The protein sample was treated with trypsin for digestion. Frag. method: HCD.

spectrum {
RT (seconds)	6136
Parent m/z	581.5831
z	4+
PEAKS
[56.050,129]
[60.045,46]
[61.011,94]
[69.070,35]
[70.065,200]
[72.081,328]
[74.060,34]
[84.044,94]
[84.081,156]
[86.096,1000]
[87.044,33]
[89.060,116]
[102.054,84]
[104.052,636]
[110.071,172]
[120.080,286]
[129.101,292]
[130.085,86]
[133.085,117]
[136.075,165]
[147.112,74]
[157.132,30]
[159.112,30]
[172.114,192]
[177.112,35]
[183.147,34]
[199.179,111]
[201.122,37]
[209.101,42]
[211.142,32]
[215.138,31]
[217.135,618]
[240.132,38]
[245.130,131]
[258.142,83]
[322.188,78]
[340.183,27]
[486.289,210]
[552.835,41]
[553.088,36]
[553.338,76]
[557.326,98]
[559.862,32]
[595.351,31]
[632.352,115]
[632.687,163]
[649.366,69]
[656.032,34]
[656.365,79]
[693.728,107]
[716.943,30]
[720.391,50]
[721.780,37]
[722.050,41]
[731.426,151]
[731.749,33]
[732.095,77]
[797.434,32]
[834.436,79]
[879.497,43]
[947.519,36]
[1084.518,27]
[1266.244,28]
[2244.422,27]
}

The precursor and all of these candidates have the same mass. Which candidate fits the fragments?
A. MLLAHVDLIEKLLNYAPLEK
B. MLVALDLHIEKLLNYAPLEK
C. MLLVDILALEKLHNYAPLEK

A, i.e. MLLAHVDLIEKLLNYAPLEK. A count of matched b and y ions gives 13 for A, 11 for B and 10 for C.

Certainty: 0.99
Peak assignments: 86.10 is L/I immonium, 104.05 is M immonium, 217.14 is a2+, 72.08 is V immonium, 129.10 is y1-H2O+, 486.29 is y4+, 70.07 is P immonium, 110.07 is H immonium, 136.08 is Y immonium, 84.08 is K-NH3 immonium, 731.43 is y19+++, 245.13 is b2+, 632.35 is b11++, 693.73 is y18+++, 557.33 is y5+, 84.04 is E-H2O immonium, 130.09 is y1-NH3+, 102.05 is E immonium, 258.14 is y2-H2O+, 834.44 is y7+, 322.19 is internal LAH, 147.11 is y1+, 720.39 is y6+, 879.50 is y15++, 209.10 is internal AH, 947.52 is y8+, 74.06 is y1++, 183.15 is internal PL-CO, 656.03 is y17+++, 211.14 is internal PL, 340.18 is internal PLE